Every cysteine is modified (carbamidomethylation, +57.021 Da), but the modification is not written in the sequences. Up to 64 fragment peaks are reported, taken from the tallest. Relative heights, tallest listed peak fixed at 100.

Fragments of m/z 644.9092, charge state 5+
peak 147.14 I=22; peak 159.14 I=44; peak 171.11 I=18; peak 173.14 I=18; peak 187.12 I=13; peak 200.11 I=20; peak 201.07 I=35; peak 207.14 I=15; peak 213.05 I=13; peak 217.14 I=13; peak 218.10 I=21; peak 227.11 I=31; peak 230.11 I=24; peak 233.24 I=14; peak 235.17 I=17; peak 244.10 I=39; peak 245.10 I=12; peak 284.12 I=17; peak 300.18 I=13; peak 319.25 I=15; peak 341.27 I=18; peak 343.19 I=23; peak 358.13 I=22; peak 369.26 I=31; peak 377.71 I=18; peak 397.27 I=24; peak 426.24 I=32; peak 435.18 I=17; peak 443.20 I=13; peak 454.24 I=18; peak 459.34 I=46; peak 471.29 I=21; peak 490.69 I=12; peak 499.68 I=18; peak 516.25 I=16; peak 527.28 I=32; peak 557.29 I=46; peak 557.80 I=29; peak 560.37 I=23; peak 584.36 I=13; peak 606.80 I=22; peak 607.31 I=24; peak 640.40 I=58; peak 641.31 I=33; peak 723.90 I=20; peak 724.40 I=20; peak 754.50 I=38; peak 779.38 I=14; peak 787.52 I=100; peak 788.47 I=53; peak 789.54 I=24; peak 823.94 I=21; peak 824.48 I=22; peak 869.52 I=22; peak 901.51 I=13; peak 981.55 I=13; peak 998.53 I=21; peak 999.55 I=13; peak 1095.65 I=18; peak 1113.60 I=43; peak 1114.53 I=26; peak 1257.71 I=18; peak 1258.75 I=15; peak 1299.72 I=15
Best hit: not identified

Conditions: Proteolysis: trypsin. Ion dissociation was performed by HCD. The fragment scans are low resolution (about ±0.5 m/z).